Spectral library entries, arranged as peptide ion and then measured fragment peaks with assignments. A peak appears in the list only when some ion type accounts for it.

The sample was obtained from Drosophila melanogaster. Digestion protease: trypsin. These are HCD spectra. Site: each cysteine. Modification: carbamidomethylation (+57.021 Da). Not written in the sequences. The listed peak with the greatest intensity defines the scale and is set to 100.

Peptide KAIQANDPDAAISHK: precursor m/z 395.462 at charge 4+
mz: 101.072, int: 11 = imm Q; mz: 110.072, int: 66 = imm H; mz: 129.103, int: 100 = y1-H2O; mz: 130.087, int: 26 = y1-NH3; mz: 147.113, int: 48 = y1
mz: 200.140, int: 8 = b2; mz: 212.140, int: 8 = b4-H2O++; mz: 313.188, int: 8 = internal AIQ; mz: 313.224, int: 17 = b3; mz: 371.205, int: 20 = y3
mz: 419.726, int: 9 = b8++; mz: 424.256, int: 11 = b4-NH3; mz: 484.291, int: 11 = y4; mz: 555.328, int: 11 = y5; mz: 626.364, int: 12 = b6
mz: 741.390, int: 16 = b7; mz: 838.447, int: 9 = b8
Estimated probability: 99%

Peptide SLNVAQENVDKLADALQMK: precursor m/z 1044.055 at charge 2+
mz: 129.103, int: 68 = y1-H2O; mz: 130.087, int: 33 = y1-NH3; mz: 147.114, int: 59 = y1; mz: 173.130, int: 38 = a2; mz: 201.124, int: 47 = b2
mz: 278.155, int: 40 = y2; mz: 315.167, int: 100 = b3; mz: 386.242, int: 24 = a4; mz: 388.205, int: 25 = y3-H2O; mz: 389.187, int: 36 = y3-NH3
mz: 406.213, int: 24 = y3; mz: 414.237, int: 48 = b4; mz: 485.273, int: 25 = b5; mz: 519.298, int: 33 = y4; mz: 590.337, int: 60 = y5
mz: 776.398, int: 33 = y7; mz: 889.486, int: 22 = y8; mz: 1017.583, int: 43 = y9; mz: 1132.607, int: 50 = y10; mz: 1345.715, int: 49 = y12
mz: 1474.757, int: 32 = y13; mz: 1673.857, int: 38 = y15
Estimated probability: 90%